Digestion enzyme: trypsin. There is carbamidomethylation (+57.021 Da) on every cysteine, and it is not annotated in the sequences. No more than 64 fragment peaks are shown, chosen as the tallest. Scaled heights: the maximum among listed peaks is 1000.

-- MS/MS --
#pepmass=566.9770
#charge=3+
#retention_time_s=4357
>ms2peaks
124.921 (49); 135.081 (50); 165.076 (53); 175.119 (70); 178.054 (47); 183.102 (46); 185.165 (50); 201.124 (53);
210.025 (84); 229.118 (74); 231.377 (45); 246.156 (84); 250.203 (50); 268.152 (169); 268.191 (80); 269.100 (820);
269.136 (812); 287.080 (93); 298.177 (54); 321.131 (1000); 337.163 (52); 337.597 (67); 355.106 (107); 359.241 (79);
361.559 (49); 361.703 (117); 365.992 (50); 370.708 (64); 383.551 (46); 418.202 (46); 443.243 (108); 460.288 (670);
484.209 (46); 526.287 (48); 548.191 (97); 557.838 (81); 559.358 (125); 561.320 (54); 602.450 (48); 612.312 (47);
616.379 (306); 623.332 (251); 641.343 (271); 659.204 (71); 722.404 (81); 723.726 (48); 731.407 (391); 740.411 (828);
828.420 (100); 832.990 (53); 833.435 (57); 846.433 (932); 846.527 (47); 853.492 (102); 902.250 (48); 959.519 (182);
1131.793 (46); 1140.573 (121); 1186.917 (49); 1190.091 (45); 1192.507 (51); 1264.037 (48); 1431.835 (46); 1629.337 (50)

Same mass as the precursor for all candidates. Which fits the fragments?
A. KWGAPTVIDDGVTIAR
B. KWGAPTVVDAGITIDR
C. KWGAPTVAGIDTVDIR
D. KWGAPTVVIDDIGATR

A (KWGAPTVIDDGVTIAR). Series b and y, matched ions: 15 for A, 6 for B, 6 for C and 6 for D.

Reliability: 0.99
Identified fragments: 175.12 (y1+) | 201.12 (int(TV)) | 229.12 (int(ID)) | 246.16 (y2+) | 298.18 (int(PTV)) | 359.24 (y3+) | 361.70 (b7-H2O++) | 370.71 (b7++) | 443.24 (b4+) | 460.29 (y4+) | 526.29 (int(PTVID)) | 559.36 (y5+) | 616.38 (y6+) | 623.33 (b6-H2O+) | 641.34 (b6+) | 722.40 (b7-H2O+) | 731.41 (y7+) | 740.41 (b7+) | 828.42 (y8-H2O+) | 846.43 (y8+) | 853.49 (b8+) | 959.52 (y9+) | 1140.57 (b11+)